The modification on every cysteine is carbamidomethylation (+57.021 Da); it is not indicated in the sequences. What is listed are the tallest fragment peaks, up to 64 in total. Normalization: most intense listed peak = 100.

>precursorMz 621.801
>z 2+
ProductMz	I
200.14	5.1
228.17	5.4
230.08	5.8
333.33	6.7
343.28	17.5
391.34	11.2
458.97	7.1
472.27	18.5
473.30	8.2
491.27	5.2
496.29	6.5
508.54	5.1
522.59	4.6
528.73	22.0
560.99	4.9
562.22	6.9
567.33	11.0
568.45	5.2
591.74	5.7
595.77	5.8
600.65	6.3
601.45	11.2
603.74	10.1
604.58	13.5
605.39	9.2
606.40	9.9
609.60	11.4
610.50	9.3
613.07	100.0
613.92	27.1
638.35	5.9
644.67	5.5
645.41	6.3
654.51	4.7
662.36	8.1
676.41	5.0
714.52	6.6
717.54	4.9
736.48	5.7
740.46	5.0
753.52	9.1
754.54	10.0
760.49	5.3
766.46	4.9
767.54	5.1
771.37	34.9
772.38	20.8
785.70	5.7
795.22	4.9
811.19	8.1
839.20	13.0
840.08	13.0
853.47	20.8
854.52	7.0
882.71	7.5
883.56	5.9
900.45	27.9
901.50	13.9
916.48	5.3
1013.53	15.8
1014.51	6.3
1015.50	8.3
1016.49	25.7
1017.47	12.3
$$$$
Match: NDLEGFAYSVK - 99%
PTMs: none
Molecular formula: C56H83N13O19
Theoretical neutral mass: 1241.5928 Da
Matched intensity: 42%
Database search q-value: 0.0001
Measured neutral mass: 1241.587 Da
Labelled peaks:
- 333.33: y(3)
- 496.29: y(4)
- 567.33: y(5)
- 714.52: y(6)
- 771.37: y(7)
- 900.45: y(8)
- 1013.53: y(9)
- 230.08: b(2)
- 343.28: b(3)
- 472.27: b(4)
- 676.41: b(6)
- 228.17: y(2)-18
- 613.07: precursor-18(2+)
- 568.45: y(5) M+1
- 772.38: y(7) M+1
- 901.50: y(8) M+1
- 1014.51: y(9) M+1

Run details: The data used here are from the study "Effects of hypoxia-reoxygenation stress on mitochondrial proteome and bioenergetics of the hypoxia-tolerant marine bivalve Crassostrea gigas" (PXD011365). Biological source: Magallana gigas. The proteins were cleaved with trypsin. Fragment tolerance: 0.5 m/z.